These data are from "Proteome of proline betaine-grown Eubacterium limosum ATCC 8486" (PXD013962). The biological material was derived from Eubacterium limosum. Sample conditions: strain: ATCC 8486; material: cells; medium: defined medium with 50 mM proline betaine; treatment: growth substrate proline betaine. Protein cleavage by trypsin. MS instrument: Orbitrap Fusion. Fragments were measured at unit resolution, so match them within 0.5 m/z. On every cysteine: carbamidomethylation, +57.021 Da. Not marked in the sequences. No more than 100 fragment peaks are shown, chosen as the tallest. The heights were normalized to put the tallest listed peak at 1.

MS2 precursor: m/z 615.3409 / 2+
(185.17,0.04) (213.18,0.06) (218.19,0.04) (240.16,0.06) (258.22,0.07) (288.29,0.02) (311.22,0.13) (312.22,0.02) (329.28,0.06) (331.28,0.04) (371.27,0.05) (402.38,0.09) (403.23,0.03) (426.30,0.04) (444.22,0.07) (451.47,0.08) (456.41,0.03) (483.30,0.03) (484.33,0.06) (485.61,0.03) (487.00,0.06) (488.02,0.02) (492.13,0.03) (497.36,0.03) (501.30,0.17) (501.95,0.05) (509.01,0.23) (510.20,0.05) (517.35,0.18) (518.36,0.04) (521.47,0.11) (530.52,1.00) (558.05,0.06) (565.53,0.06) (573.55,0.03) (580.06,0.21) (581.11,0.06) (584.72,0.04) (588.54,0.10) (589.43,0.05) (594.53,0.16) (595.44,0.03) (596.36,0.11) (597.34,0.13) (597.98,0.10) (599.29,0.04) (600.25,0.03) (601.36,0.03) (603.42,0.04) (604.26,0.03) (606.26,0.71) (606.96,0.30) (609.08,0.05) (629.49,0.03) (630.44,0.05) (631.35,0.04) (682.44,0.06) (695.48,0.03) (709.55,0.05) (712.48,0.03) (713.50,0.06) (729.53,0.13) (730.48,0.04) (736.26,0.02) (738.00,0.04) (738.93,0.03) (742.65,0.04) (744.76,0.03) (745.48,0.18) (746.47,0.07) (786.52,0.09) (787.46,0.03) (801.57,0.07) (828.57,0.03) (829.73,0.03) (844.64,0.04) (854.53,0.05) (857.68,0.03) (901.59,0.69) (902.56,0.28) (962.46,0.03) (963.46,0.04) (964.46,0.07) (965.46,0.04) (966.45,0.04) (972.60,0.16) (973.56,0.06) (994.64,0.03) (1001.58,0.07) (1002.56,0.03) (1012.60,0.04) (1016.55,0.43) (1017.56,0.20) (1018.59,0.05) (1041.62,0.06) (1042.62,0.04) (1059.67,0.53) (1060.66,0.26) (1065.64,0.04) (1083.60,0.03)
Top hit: VIDGVDLETIR [99%]
PTMs: none
Monoisotopic mass: 1228.6663 Da
Explained intensity: 12%
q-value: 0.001
Protein: short-chain-enoyl-CoA hydratase (echA8_2, A0A6N3ETH4)
Taxon: Eubacterium limosum
Precursor neutral mass: 1228.667 Da
Order taken from the database: V1-I2, D3-V5, E8-T9, I10-R11
Fragment annotation: 185.17 = a2; 213.18 = b2; 288.29 = y2; 371.27 = y3-H2O; 484.33 = b5; 501.30 = y4-NH3; 599.29 = b6; 606.26 = parent-H2O^2; 712.48 = b7